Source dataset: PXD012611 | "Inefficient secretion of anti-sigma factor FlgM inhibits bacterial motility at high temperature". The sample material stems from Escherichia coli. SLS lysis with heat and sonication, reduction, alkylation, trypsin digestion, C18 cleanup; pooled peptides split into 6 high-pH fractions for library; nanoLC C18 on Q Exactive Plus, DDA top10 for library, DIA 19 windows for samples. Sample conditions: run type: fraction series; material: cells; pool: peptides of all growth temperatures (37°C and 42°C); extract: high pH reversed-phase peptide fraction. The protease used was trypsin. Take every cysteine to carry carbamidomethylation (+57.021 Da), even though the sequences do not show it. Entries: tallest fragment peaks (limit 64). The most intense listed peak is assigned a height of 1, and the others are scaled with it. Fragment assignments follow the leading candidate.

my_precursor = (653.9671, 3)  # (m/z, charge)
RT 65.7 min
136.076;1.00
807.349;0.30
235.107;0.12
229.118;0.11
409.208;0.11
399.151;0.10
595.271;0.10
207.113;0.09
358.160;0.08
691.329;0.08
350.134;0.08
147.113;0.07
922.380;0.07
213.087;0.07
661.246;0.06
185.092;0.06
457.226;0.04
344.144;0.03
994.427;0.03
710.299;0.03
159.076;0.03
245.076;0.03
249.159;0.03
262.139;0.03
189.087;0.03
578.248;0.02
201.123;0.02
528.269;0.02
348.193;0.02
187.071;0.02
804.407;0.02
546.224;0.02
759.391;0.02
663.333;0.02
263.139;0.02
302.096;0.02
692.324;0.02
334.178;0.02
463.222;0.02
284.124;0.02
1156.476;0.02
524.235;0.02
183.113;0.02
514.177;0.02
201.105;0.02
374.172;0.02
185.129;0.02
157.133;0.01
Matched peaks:
mz,ion
147.113,y1
262.139,y2
409.208,y3
524.235,y4
595.271,y5
710.299,y6
807.349,y7
922.380,y8
1156.476,y10
229.118,b2
358.160,b3
457.226,b4
691.329,b6
804.407,b7
578.248,y5-NH3
201.123,a2
663.333,a6
157.133,internal AL-CO
159.076,internal AD-CO
185.092,internal DP-CO
185.129,internal AL
187.071,internal AD
207.113,internal YA-CO
213.087,internal DP
235.107,internal YA
245.076,internal DE
263.139,internal VY
284.124,internal ADP
302.096,internal DAD
334.178,internal VYA
344.144,internal DEV
348.193,internal YAL
350.134,internal YAD
399.151,internal ADPD
661.246,internal PDADFD
136.076,imm(Y)
Candidate: LDEVYALYADPDADFDK
Match confidence: firm
Calculated mass: 1958.8786 Da; Precursor error: +0.5 ppm; Matched intensity: 92%; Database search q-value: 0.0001; Protein's organism: Escherichia coli; Residues whose order the peaks leave open: L1-D2, Y5-A6, Y8-A9